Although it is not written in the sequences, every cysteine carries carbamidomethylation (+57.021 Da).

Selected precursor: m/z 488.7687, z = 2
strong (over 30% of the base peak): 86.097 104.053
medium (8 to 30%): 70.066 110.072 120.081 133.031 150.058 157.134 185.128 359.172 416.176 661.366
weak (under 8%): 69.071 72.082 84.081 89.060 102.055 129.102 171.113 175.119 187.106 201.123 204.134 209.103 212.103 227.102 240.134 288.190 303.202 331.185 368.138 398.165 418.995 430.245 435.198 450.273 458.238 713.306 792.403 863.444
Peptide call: IAMPNFVGK (high)
Mods: none
Formula: C45H73N11O11S
Calculated monoisotopic mass: 975.5212 Da
Precursor error: +1.7 ppm
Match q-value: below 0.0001
Taxon: Caulobacter vibrioides
Neutral mass: 975.523 Da
Fragment annotation: 204.134: y(2) | 303.202: y(3) | 450.273: y(4) | 661.366: y(6) | 331.185: y(6)++ | 792.403: y(7) | 863.444: y(8) | 185.128: b(2) | 129.102: y(1)-H2O | 187.106: y(2)-NH3 | 157.134: a(2) | 212.103: int. PN | 359.172: int. PNF | 458.238: int. PNFV | 70.066: imm P | 72.082: imm V | 84.081: imm K-NH3 | 86.097: imm L/I | 104.053: imm M | 120.081: imm F

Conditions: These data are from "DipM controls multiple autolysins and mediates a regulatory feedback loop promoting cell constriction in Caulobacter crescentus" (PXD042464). Sample species: Caulobacter vibrioides. Recorded for this sample: strain: NA1000 derivative; material: cells; extract: anti-FLAG co-immunoprecipitation after formaldehyde crosslinking. Peptides were produced with trypsin as the protease. Fragmentation was carried out by HCD, with Q Exactive Plus as the instrument.